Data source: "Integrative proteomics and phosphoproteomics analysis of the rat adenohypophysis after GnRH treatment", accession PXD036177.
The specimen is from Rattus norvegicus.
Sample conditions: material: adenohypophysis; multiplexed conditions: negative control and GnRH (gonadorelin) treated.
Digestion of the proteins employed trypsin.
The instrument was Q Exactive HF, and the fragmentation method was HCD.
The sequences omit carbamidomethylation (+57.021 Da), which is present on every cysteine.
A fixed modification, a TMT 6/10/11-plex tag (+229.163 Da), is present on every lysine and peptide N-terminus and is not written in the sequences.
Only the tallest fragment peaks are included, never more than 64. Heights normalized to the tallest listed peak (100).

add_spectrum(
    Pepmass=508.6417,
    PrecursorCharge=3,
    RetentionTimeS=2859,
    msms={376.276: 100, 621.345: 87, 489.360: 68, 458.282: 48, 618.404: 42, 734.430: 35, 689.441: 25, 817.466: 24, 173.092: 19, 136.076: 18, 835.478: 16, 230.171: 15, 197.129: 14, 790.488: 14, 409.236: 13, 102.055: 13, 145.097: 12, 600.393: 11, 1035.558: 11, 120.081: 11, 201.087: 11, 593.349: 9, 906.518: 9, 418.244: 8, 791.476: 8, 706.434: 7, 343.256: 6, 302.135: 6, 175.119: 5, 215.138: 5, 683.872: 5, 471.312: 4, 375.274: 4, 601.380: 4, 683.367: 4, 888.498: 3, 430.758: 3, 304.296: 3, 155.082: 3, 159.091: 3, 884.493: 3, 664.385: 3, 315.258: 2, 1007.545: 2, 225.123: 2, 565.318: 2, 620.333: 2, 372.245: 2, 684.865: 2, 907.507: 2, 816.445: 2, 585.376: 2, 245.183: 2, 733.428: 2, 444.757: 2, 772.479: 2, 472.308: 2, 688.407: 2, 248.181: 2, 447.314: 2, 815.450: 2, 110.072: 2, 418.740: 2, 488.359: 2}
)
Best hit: LDYITAEIK
How sure: confident, 99%
Not ruled out: none in contention
Modifications: only the fixed ones | Calculated monoisotopic mass: 1522.9012 Da | Mass error: +1.3 ppm | Intensity explained: 85% | Backbone bonds with an ion: 8 of 8 | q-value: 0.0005 | Taxon: Rattus norvegicus | Neutral mass: 1522.903 Da
Fragment assignments:
376.276: y1
621.345: b3
489.360: y2
458.282: b2
618.404: y3
734.430: b4
689.441: y4
817.466: b5-H2O
173.092: int TA
136.076: imm Y
835.478: b5
230.171: tag ion
197.129: int IT-H2O
790.488: y5
102.055: imm E
145.097: int TA-CO
600.393: y3-H2O
1035.558: b7
201.087: int AE
593.349: a3
906.518: b6
706.434: a4
343.256: b1
302.135: int TAE
215.138: int IT
601.380: y3-NH3
888.498: b6-H2O
155.082: int TA-H2O
315.258: a1
245.183: y2 2+
772.479: y5-H2O